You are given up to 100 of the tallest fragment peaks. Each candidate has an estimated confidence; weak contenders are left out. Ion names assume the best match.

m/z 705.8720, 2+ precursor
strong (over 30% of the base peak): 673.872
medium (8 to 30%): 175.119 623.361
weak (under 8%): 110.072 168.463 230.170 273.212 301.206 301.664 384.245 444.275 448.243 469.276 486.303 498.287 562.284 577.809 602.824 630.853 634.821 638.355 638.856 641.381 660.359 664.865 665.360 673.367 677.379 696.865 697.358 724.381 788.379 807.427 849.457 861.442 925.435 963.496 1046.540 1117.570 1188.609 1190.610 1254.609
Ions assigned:
| m/z | ion |
|---|---|
| 175.119 | y1 |
| 486.303 | y4 |
| 623.361 | y5 |
| 849.457 | y7 |
| 963.496 | y8 |
| 301.206 | b1 |
| 448.243 | b2 |
| 562.284 | b3 |
| 788.379 | b5 |
| 925.435 | b6 |
| 469.276 | y4-NH3 |
| 1046.540 | y9-CH4SO |
| 384.245 | b2-CH4SO |
| 498.287 | b3-CH4SO |
| 724.381 | b5-CH4SO |
| 861.442 | b6-CH4SO |
| 273.212 | a1 |
| 673.872 | prec-CH4SO++ |
| 696.865 | prec-H2O++ |
| 697.358 | prec-NH3++ |
| 110.072 | imm(H) |
| 230.170 | cleaved tag |
Candidates:
1) [+229.1629]-AM[+15.9949]NPEHPTIR (prob. 99%)
Modifications: a TMT 6/10/11-plex tag on the N-terminus and oxidation on M2
Calculated mass: 1409.7288 Da
Precursor mass error: +0.4 ppm
Share of listed intensity explained: 80%
Cleavages seen: 6 of 9
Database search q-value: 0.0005
Taxon: Oceanidesulfovibrio marinus
Neutral mass: 1409.729 Da
Order taken from the database: P4-E5, P7-I9

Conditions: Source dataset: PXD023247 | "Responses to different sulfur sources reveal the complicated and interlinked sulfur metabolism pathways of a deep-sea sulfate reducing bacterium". The sample originates from Oceanidesulfovibrio marinus. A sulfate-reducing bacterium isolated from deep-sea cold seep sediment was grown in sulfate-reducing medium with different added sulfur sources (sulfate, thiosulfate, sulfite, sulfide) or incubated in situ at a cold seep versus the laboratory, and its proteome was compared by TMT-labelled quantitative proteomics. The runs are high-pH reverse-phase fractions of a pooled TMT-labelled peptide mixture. The sample: run type: fraction series; strain: CS1; material: cells. Proteins were cut into peptides with trypsin. The fragmentation method was HCD, and the measurements were made on Q Exactive Plus.